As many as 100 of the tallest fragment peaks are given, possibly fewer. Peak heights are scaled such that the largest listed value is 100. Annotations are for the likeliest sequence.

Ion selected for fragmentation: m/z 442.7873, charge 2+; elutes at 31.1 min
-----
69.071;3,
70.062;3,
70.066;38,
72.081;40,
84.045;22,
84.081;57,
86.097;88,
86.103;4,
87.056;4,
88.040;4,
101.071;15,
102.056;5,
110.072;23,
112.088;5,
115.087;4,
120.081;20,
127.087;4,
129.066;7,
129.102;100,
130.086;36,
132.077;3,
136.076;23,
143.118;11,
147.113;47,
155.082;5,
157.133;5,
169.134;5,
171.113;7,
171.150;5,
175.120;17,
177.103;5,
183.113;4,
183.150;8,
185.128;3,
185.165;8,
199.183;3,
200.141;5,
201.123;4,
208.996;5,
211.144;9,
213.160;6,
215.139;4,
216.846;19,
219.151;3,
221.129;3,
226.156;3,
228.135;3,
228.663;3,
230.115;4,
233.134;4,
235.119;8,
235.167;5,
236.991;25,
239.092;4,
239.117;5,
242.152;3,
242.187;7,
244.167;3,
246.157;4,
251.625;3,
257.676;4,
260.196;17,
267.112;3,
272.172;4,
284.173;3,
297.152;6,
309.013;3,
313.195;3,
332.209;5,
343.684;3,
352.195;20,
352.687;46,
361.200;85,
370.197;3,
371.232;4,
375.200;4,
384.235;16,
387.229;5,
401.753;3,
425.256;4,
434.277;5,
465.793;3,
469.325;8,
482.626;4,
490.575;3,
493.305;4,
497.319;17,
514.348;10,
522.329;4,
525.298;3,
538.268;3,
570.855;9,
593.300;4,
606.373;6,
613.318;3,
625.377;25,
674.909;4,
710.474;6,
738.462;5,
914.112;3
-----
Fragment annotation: 84.045 = Q-NH3 immonium; 84.081 = K-NH3 immonium; 86.097 = L/I immonium; 87.056 = N immonium; 101.071 = Q immonium; 112.088 = R-NH3 immonium; 129.102 = y1-H2O+; 130.086 = y1-NH3+; 147.113 = y1+; 242.187 = y2-H2O+; 260.196 = y2+; 313.195 = b5++; 371.232 = y3-NH3+; 384.235 = b3+; 434.277 = p-NH3++; 469.325 = a4+; 497.319 = b4+; 625.377 = b5+; 738.462 = b6+
Possible identities:
1) RLNIQLK [about even, 45%]
2) QVRIQLK [less likely, 10%]
More than one peptide fits the precursor and some of the fragments.
Neutral mass: 883.560 Da

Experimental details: organism=Mus musculus. Experimental condition: strain: NRAS-mutated mouse melanoma cells; material: cultured melanoma cells; medium: HAM F-12 with 10% fetal bovine serum; extract: anti-ARAF immunoprecipitation, on-bead tryptic digest. For digestion, trypsin was used. Note that the data were acquired on Q Exactive HF-X with HCD fragmentation.